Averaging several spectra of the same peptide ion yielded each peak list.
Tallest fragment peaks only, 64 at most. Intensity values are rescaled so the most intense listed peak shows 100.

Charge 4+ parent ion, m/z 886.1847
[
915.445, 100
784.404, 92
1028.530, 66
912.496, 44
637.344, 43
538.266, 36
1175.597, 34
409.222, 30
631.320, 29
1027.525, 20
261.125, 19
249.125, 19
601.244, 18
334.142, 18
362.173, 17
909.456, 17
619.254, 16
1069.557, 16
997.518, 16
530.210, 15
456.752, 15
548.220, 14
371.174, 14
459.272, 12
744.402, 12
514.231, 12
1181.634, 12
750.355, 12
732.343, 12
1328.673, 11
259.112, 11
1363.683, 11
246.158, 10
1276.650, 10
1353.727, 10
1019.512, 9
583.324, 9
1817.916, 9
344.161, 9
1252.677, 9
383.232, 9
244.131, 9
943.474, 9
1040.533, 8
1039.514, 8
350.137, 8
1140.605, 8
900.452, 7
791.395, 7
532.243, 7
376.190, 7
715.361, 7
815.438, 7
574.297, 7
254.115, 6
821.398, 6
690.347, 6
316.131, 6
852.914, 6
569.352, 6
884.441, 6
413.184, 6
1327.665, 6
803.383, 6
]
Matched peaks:
- 246.16: y2
- 409.22: y3
- 538.27: y4
- 784.40: y6
- 915.45: y7
- 1028.53: y8
- 1175.60: y9
- 1276.65: y10
- 1363.68: y11
- 334.14: b3
- 750.36: b7
- 821.40: b8
- 852.91: b17 2+
- 1817.92: b18
- 909.46: b18 2+
- 1039.51: b20 2+
- 261.13: y4-NH3 2+
- 259.11: b2-H2O
- 316.13: b3-H2O
- 548.22: b5-H2O
- 619.25: b6-H2O
- 732.34: b7-H2O
- 803.38: b8-H2O
- 900.45: b18-H2O 2+
- 249.13: a2
- 344.16: int. PYT-H2O
- 362.17: int. PYT
- 376.19: int. FVE
What it could be:
1) EFGMTAIAN[Deamidated]GISLHGGFLPYTSTFLMFVEYAR | 99%
Theoretical neutral mass: 3540.7098 Da; Matched intensity: 58%; From protein: Transketolase 1 (tktA, P27302); Protein positions: 411-442

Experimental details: In terms of species, the sample is from Escherichia coli. Fragmentation mode: HCD.